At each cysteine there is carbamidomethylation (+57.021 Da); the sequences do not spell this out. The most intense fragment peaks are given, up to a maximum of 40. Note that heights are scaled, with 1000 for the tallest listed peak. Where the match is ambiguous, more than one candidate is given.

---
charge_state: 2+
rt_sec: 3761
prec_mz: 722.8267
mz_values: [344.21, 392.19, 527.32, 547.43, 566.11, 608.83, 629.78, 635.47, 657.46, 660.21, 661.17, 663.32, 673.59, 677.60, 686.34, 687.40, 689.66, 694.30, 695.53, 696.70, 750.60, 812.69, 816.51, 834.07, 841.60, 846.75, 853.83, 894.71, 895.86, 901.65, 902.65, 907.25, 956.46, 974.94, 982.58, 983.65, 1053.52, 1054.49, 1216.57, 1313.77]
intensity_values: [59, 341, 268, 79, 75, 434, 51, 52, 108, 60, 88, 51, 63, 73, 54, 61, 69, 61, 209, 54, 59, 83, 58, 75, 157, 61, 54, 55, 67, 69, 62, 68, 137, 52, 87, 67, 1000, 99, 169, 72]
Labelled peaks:
- y4, 547.43
- y6 +MY, 841.60
- y7 +D, 956.46
- y8 +P, 1053.52
- y8(2+), 527.32
- y9 +Y, 1216.57
- y9(2+), 608.83
- y10 +P, 1313.77
- y10(2+), 657.46
- b3 +MPY, 392.19
- y8 iso1, 1054.49
Putative IDs:
#1 MPYPDMYQMLR (confidence 0.99)
Formula: C64H97N15O17S3 | Mass error: +2.7 ppm | Intensity explained: 59% | Backbone bonds with an ion: 6 of 10 | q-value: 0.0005 | Observed mass: 1443.639 Da

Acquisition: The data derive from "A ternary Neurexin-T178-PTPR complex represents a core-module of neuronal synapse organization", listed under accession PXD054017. The study covers Mus musculus and Rattus norvegicus. The protease here was trypsin. The fragmentation method was CID. Low-resolution MS/MS; allow 0.5 m/z on fragment masses.